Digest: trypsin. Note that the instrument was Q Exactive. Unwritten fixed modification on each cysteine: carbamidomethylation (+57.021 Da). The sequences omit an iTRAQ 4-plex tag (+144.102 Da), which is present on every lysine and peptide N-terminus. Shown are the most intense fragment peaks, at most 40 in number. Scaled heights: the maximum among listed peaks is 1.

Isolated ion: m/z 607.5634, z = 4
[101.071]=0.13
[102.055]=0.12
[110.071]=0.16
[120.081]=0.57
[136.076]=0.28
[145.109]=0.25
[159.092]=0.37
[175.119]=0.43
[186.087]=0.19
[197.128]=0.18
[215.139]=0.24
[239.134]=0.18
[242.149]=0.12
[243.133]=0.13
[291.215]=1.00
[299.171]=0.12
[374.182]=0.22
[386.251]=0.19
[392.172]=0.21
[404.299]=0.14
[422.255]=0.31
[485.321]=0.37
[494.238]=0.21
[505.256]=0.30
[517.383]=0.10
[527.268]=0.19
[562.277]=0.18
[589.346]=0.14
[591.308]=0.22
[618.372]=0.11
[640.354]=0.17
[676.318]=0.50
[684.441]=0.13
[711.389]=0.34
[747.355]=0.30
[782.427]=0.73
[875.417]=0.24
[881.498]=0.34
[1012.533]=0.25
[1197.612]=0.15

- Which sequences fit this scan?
  1) SCIGNAQIELGQMVAALQSHR	99%

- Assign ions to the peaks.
  175.119 is y_1 +R, 527.268 is y_4 +QSH, 640.354 is y_5 +L, 711.389 is y_6 +A, 782.427 is y_7 +A, 881.498 is y_8 +V, 1012.533 is y_9 +M, 1197.612 is y_11 +GQ, 392.172 is b_2 +SC, 505.256 is b_3 +I, 562.277 is b_4 +G, 676.318 is b_5 +N, 747.355 is b_6 +A, 875.417 is b_7 +Q, 186.087 is internal NA, 215.139 is internal IE-CO, 242.149 is internal QI, 243.133 is internal IE, 299.171 is internal LGQ, 101.071 is imm. Q, 102.055 is imm. E, 110.071 is imm. H, 145.109 is tag ion